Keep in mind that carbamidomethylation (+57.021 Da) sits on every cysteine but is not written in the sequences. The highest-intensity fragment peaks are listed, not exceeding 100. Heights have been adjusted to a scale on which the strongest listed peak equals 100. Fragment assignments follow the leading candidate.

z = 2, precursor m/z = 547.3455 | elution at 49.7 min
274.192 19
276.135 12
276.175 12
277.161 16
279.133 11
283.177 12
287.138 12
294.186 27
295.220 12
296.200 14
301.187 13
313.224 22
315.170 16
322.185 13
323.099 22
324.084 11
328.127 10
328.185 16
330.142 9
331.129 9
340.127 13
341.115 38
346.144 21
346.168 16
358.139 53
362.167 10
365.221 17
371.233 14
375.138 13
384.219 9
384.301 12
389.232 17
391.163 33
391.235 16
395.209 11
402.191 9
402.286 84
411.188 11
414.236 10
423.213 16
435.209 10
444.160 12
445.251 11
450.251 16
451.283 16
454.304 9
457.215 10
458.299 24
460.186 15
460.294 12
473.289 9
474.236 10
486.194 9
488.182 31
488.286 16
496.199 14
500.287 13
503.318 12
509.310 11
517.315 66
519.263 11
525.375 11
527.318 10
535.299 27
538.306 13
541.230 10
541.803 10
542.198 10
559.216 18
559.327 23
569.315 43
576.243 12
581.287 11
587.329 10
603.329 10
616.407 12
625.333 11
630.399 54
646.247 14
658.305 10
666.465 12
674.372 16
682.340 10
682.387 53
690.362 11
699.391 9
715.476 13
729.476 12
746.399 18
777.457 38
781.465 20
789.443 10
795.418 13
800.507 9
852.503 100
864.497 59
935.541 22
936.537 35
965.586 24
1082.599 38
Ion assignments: 277.161 -> y2-NH3+, 294.186 -> y2+, 295.220 -> b3-H2O+, 296.200 -> b3-NH3+, 313.224 -> b3+, 365.221 -> y3+, 391.235 -> y7++, 525.375 -> b5+, 569.315 -> y5+, 682.387 -> y6+, 729.476 -> b7+, 781.465 -> y7+, 800.507 -> b8+, 852.503 -> y8+, 965.586 -> y9+
Top hit: KIAVLGFAFK
Match confidence: confident, 99%
Mods: none; Elemental formula: C55H88N12O11; Precursor error: +6.3 ppm; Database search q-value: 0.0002; Residues whose order the peaks leave open: G6-F7, F9-K10

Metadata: Taxon: Hordeum vulgare. Formaldehyde-fixed flow-sorted chromosomes were decrosslinked by heat, DNA digested by nuclease, proteins digested with trypsin in-gel or in-solution, peptides fractionated by SCX or reversed-phase microgradient, then nanoLC-MS/MS on a maXis UHR-Q-TOF, top-5 data-dependent CID. Proteins were proteolysed with trypsin. The peptides were measured on maXis.